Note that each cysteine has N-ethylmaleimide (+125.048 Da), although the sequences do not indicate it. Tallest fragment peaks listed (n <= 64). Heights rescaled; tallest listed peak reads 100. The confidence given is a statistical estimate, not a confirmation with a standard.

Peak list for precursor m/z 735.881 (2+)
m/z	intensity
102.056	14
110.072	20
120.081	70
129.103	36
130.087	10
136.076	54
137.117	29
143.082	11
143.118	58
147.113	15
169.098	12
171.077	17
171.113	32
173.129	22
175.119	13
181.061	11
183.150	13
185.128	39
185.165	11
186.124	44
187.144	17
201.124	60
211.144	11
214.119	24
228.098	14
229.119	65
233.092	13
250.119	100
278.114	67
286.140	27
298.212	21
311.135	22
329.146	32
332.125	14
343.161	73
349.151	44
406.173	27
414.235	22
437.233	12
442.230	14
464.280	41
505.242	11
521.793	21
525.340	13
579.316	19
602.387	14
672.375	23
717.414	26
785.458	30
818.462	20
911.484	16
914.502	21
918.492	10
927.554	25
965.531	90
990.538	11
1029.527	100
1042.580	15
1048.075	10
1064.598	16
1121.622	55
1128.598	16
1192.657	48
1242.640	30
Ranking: {"VENVDEIM[+15.9949]NLLR[+10.0083]": "99%"}
Calculated mass: 1469.7423 Da; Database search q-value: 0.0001
Explained peaks: 102.056 -> imm. E; 185.128 -> y1; 201.124 -> a2; 229.119 -> b2; 298.212 -> y2; 329.146 -> int(NVD); 343.161 -> b3; 414.235 -> a4; 442.230 -> b4; 525.340 -> y4; 672.375 -> y5; 785.458 -> y6; 914.502 -> y7; 965.531 -> y8-64; 1029.527 -> y8; 1064.598 -> y9-64; 1128.598 -> y9; 1242.640 -> y10

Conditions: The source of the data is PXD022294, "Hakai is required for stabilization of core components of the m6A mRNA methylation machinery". Origin (species): Drosophila melanogaster. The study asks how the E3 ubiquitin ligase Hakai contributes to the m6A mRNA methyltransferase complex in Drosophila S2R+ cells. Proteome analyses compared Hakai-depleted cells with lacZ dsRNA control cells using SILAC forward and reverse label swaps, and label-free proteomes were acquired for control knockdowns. Recorded for this sample: strain: S2R+; material: cells; silac mix: Hakai knockdown (heavy) vs lacZ control knockdown (light), forward. The proteins were cleaved with trypsin. Spectra from Q Exactive Plus, fragmentation method HCD.